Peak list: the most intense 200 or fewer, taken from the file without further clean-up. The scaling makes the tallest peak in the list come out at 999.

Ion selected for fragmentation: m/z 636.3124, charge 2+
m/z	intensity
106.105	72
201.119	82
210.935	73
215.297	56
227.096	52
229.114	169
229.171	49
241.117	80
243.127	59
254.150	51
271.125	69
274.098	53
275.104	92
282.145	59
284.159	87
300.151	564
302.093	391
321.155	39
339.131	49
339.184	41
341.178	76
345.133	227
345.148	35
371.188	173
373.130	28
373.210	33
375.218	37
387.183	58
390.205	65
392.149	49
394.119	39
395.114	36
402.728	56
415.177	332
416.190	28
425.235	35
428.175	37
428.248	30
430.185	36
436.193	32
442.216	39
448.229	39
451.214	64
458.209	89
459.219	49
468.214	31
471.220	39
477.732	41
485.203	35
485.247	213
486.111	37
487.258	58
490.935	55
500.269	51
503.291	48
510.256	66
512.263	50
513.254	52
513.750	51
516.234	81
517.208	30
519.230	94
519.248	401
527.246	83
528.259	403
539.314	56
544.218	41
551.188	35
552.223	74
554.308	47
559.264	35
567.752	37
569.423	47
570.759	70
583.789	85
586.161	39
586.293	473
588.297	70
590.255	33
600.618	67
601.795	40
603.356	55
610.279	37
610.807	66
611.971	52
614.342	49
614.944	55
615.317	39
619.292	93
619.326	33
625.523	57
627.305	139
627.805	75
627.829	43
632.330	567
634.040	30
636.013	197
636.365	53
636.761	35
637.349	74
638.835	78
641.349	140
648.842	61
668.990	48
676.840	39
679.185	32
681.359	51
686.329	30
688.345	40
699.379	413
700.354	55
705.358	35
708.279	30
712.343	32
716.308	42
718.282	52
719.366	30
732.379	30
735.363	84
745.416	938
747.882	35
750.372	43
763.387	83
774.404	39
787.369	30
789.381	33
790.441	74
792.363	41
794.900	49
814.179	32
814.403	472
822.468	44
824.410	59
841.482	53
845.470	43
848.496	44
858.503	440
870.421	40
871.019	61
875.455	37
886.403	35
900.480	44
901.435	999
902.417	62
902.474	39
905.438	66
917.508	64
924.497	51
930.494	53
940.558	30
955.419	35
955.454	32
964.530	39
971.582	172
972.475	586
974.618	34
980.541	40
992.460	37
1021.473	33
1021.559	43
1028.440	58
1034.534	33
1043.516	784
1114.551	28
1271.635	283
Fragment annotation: {"201.119": "a2", "229.114": "b2", "282.145": "b3-18", "300.151": "b3", "321.155": "y2-17", "371.188": "b4", "387.183": "internal ASDI", "442.216": "y7-18(2+)", "451.214": "y7(2+)", "468.214": "y3-17", "477.732": "y8-18(2+)", "485.247": "y3", "513.254": "y9-18(2+)", "586.293": "y4", "627.305": "p-18(2+)", "627.805": "p-18(2+) iso1", "681.359": "y5-18", "686.329": "b7", "699.379": "y5", "787.369": "b8", "814.403": "y6", "901.435": "y7", "955.454": "y8-17", "972.475": "y8", "1043.516": "y9"}
Candidates: {"DIAASDITFYR": "secure"}
Mods: none | Molecular formula: C57H86N14O19 | Calculated mass: 1270.6194 Da | Precursor mass error: -7.2 ppm | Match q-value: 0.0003 | Observed mass: 1270.610 Da | Order not fixed by the main ion series: D1-I2, F9-R11

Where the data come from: Proteins were subjected to digestion with trypsin.